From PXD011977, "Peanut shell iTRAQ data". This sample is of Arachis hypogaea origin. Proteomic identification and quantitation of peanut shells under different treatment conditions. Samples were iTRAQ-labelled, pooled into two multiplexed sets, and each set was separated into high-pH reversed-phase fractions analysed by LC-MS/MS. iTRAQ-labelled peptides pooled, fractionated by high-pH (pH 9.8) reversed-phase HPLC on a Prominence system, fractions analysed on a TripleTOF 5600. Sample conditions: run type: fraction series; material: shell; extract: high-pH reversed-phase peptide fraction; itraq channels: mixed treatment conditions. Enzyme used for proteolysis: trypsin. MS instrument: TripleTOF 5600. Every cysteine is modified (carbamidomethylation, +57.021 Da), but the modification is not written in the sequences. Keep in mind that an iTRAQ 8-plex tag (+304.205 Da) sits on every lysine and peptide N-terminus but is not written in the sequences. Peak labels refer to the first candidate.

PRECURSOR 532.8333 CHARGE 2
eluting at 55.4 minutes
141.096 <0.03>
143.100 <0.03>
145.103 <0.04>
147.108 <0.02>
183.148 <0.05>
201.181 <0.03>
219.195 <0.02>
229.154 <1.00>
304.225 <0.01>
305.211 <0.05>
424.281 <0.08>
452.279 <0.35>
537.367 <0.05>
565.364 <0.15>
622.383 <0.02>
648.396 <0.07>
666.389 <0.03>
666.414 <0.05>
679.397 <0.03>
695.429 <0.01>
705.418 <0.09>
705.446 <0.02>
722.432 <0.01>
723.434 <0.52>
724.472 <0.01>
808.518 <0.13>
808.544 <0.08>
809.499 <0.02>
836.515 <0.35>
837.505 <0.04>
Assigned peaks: y2 at 229.154, intact tag at 305.211, a1 at 424.281, b1 at 452.279, a2 at 537.367, b2 at 565.364, b3-H2O at 648.396, b3 at 666.414, b4-H2O at 705.418, b4 at 723.434, a5 at 808.518, b5 at 836.515
Peptide call: FLTGLPI
Reliability: 98%
Modifications: only the fixed ones
Formula: C45[13C]7H85N10[15N]O12
Error: -6.0 ppm
Bond coverage: 5 of 6
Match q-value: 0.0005
Neutral mass: 1063.652 Da